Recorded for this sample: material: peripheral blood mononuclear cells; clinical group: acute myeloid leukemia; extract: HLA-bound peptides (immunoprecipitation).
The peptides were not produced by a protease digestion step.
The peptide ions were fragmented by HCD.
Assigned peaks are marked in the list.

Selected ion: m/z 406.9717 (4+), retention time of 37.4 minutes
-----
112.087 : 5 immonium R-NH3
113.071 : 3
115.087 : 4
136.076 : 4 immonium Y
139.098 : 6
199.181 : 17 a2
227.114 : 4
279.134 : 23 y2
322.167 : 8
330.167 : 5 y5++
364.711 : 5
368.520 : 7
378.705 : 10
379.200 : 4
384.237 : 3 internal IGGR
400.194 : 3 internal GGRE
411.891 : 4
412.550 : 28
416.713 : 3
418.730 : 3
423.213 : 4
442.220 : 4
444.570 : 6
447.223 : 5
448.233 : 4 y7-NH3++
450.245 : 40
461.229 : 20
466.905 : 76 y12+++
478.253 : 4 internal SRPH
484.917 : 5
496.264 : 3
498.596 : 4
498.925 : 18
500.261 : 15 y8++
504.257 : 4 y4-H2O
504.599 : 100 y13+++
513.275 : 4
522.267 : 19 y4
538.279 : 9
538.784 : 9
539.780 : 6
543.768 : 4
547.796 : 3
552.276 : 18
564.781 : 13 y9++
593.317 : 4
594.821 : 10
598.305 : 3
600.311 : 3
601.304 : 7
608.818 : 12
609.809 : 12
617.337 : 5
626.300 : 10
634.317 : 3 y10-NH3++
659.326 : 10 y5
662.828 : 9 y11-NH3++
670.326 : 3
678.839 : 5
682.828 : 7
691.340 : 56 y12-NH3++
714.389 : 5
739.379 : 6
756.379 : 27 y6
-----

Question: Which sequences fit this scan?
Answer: IIGGRESRPHSRPY (confidence 99%)

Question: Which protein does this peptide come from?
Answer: Cathepsin G (CTSG, P08311), residues 21 to 34.

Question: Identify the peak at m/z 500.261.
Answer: The signal at m/z 500.261 corresponds to y8++, namely the last 8 residues (SRPHSRPY), charge 2+.